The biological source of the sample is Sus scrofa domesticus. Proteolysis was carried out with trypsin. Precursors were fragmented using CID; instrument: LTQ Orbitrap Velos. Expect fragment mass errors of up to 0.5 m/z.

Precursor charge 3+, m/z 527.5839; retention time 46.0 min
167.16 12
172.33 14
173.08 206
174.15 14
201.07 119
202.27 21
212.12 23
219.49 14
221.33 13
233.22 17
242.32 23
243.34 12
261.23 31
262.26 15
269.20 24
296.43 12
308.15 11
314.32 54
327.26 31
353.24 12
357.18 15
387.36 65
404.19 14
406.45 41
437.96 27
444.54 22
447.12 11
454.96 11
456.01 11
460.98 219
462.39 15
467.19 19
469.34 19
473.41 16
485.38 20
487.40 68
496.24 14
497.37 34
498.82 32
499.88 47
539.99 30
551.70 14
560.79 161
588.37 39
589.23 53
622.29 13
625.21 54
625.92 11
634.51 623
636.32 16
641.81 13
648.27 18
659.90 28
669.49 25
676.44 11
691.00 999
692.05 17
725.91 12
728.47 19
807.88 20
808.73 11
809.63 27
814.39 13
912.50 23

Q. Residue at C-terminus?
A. Arginine, written R.

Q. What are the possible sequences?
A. SLLFM[Oxidation]VTHDDGSSR
Match confidence: very strong

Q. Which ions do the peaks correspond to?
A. a2+ at 173.08 | b2+ at 201.07 | y5++ at 261.23 | b3+ at 314.32 | y7++ at 387.36 | y8++ at 437.96 | y12+++ at 460.98 | y9++ at 487.40 | y10++ at 560.79 | b10++ at 588.37 | y11++ at 634.51 | y12++ at 691.00

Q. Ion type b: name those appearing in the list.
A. b2, b3 and b10.

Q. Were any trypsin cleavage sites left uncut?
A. Count: 0.